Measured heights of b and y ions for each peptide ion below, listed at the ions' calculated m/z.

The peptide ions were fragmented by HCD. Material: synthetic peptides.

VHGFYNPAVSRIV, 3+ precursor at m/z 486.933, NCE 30
1) 886.421 <0.032> b8
2) 741.462 <0.191> y7
3) 718.331 <0.731> b6
4) 644.409 <0.309> y6
5) 614.815 <0.009> b11++
6) 604.288 <0.130> b5
7) 573.372 <1.000> y5
8) 474.303 <0.360> y4
9) 443.714 <0.005> b8++
10) 441.224 <0.101> b4
11) 408.195 <0.051> b7++
12) 387.271 <0.027> y3
13) 371.235 <0.285> y7++
14) 359.669 <0.085> b6++
15) 302.648 <0.007> b5++
16) 294.156 <0.053> b3
17) 287.190 <0.015> y5++
18) 237.135 <0.132> b2
19) 231.170 <0.010> y2
20) 221.116 <0.003> b4++
21) 118.086 <0.014> y1

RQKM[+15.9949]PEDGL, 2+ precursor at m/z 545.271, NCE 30
1) 958.441 <0.032> b8
2) 901.420 <0.048> b7
3) 786.393 <0.146> b6
4) 677.281 <0.046> y6
5) 560.297 <0.644> b4
6) 530.246 <0.650> y5
7) 479.724 <0.202> b8++
8) 451.213 <1.000> b7++
9) 433.193 <0.047> y4
10) 413.262 <0.244> b3
11) 393.700 <0.604> b6++
12) 329.179 <0.019> b5++
13) 304.150 <0.070> y3
14) 285.167 <0.058> b2
15) 280.652 <0.015> b4++
16) 189.123 <0.103> y2
17) 132.102 <0.076> y1

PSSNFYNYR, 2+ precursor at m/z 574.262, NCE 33
1) 1050.464 <1.000> y8
2) 963.432 <0.709> y7
3) 876.400 <0.242> y6
4) 762.357 <0.309> y5
5) 615.289 <0.429> y4
6) 533.235 <0.047> b5
7) 452.225 <0.170> y3
8) 386.167 <0.072> b4
9) 381.682 <0.010> y5++
10) 338.182 <0.072> y2
11) 272.124 <0.051> b3
12) 185.092 <0.354> b2
13) 175.119 <0.135> y1

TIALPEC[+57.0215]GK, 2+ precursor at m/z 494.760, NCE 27
1) 774.381 <1.000> y7
2) 703.344 <0.205> y6
3) 590.260 <0.782> y5
4) 444.236 <0.040> y8++
5) 364.165 <0.088> y3
6) 286.176 <0.391> b3
7) 215.139 <0.394> b2
8) 147.113 <0.221> y1

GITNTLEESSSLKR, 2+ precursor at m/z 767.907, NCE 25
1) 1364.702 <0.134> y12
2) 1263.654 <0.180> y11
3) 1149.611 <0.294> y10
4) 1048.563 <0.526> y9
5) 935.479 <0.842> y8
6) 806.437 <0.494> y7
7) 739.396 <0.053> y13++
8) 682.854 <1.000> y12++
9) 677.394 <0.274> y6
10) 632.331 <0.315> y11++
11) 600.335 <0.049> b6
12) 590.362 <0.117> y5
13) 575.309 <0.056> y10++
14) 487.251 <0.133> b5
15) 416.298 <0.042> y3
16) 386.203 <0.051> b4
17) 303.214 <0.054> y2
18) 272.160 <0.061> b3
19) 175.119 <0.177> y1
20) 171.113 <0.064> b2

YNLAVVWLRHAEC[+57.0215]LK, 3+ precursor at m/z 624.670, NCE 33
1) 1410.767 <0.026> y11
2) 1311.699 <0.072> y10
3) 1212.631 <0.157> y9
4) 1026.551 <0.099> y8
5) 913.467 <0.086> y7
6) 854.969 <0.308> y14++
7) 846.451 <0.091> b7
8) 797.948 <0.750> y13++
9) 757.366 <0.089> y6
10) 741.406 <0.984> y12++
11) 705.887 <0.781> y11++
12) 660.372 <0.006> b6
13) 656.353 <0.642> y10++
14) 620.307 <0.080> y5
15) 606.819 <0.327> y9++
16) 561.303 <0.014> b5
17) 549.270 <0.090> y4
18) 513.779 <0.057> y8++
19) 462.235 <0.036> b4
20) 457.237 <0.030> y7++
21) 420.228 <0.182> y3
22) 391.198 <0.165> b3
23) 278.114 <1.000> b2
24) 260.197 <0.089> y2
25) 147.113 <0.123> y1

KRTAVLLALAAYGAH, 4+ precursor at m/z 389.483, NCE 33
1) 966.646 <0.006> b9
2) 853.562 <0.164> b8
3) 782.525 <0.064> b7
4) 669.441 <0.131> b6
5) 589.273 <0.085> y6
6) 556.357 <0.054> b5
7) 518.236 <0.164> y5
8) 483.827 <0.033> b9++
9) 457.288 <0.014> b4
10) 447.199 <0.272> y4
11) 427.285 <0.178> b8++
12) 391.766 <0.117> b7++
13) 335.224 <0.078> b6++
14) 285.203 <0.007> b2
15) 284.135 <0.303> y3
16) 278.682 <0.010> b5++
17) 259.622 <0.018> y5++
18) 227.114 <0.118> y2
19) 224.103 <0.035> y4++
20) 156.077 <1.000> y1
21) 153.101 <0.006> b4+++

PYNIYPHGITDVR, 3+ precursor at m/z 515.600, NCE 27
1) 1170.627 <0.003> y10
2) 1057.542 <0.050> y9
3) 942.447 <0.002> b8
4) 894.479 <0.283> y8
5) 885.425 <0.003> b7
6) 797.426 <0.058> y7
7) 748.366 <0.040> b6
8) 724.370 <0.310> y12++
9) 660.367 <0.270> y6
10) 651.314 <0.065> b5
11) 642.838 <0.356> y11++
12) 636.306 <0.304> b11++
13) 603.346 <0.032> y5
14) 585.817 <0.062> y10++
15) 578.793 <0.004> b10++
16) 529.275 <0.146> y9++
17) 528.269 <0.027> b9++
18) 490.262 <0.055> y4
19) 488.250 <0.096> b4
20) 471.727 <0.081> b8++
21) 447.743 <0.191> y8++
22) 443.216 <0.087> b7++
23) 399.217 <0.112> y7++
24) 389.214 <0.008> y3
25) 375.166 <0.157> b3
26) 274.187 <1.000> y2
27) 261.123 <0.215> b2
28) 175.119 <0.036> y1

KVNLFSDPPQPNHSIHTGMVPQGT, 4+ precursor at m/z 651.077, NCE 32
1) 1127.551 <0.021> y11
2) 1126.589 <0.035> b10
3) 1100.552 <0.082> b20++
4) 1051.018 <0.063> b19++
5) 985.498 <0.036> b18++
6) 906.463 <0.032> b16++
7) 901.478 <0.078> b8
8) 899.439 <0.021> y17++
9) 804.425 <1.000> b7
10) 802.386 <0.026> y15++
11) 781.392 <0.022> b14++
12) 766.388 <0.022> b21+++
13) 738.357 <0.025> y14++
14) 737.875 <0.022> b13++
15) 734.037 <0.123> b20+++
16) 701.014 <0.198> b19+++
17) 689.830 <0.055> y13++
18) 689.398 <0.058> b6
19) 657.334 <0.235> b18+++
20) 632.307 <0.022> y6
21) 612.325 <0.013> b11++
22) 602.366 <0.081> b5
23) 499.769 <0.023> b9++
24) 455.298 <0.131> b4
25) 451.243 <0.106> b8++
26) 402.716 <0.028> b7++
27) 402.198 <0.118> y4
28) 342.214 <0.033> b3
29) 305.146 <0.014> y3
30) 228.171 <0.048> b2
31) 177.087 <0.307> y2
32) 120.066 <0.391> y1

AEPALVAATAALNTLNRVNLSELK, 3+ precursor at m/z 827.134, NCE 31
1) 1513.870 <0.016> y13
2) 1400.786 <0.025> y12
3) 1140.158 <0.258> y22++
4) 1091.631 <0.121> y21++
5) 1072.611 <0.025> y9
6) 1056.113 <0.340> y20++
7) 999.571 <0.645> y19++
8) 950.037 <1.000> y18++
9) 914.518 <0.489> y17++
10) 878.999 <0.260> y16++
11) 828.476 <0.158> y15++
12) 792.957 <0.098> y14++
13) 757.438 <0.039> y13++
14) 703.398 <0.031> y6
15) 700.896 <0.033> y12++
16) 652.366 <0.031> b7
17) 581.329 <0.090> b6
18) 482.261 <0.129> b5
19) 476.271 <0.059> y4
20) 389.239 <0.019> y3
21) 369.177 <0.091> b4
22) 298.140 <0.048> b3
23) 260.197 <0.095> y2
24) 201.087 <0.151> b2
25) 147.113 <0.054> y1